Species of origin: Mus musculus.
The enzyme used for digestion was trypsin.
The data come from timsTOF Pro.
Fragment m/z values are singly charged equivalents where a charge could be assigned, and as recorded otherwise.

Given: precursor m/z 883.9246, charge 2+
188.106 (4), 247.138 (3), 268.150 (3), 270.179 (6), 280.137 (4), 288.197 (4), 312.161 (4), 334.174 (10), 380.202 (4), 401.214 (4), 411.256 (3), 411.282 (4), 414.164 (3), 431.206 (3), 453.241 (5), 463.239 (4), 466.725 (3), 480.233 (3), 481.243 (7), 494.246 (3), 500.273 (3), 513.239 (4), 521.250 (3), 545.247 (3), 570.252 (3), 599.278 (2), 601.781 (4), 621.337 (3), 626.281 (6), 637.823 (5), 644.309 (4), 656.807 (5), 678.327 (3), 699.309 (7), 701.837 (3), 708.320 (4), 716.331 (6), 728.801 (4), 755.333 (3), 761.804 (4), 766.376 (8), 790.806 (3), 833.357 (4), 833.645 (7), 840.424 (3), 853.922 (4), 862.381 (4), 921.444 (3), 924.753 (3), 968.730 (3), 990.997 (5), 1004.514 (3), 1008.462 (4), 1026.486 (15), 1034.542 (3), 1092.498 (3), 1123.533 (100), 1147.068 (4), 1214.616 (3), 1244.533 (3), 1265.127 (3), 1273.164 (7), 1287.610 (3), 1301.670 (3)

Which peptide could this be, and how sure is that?
1. SVFFYPPYPDEIHGV - 0.99

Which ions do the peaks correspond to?
312.161: y3, 334.174: b3, 463.239: b4-H2O, 481.243: b4, 570.252: int. PPYPD, 644.309: b5, 766.376: y7, 840.424: y14^2+, 1008.462: y9-H2O, 1026.486: y9, 1123.533: y10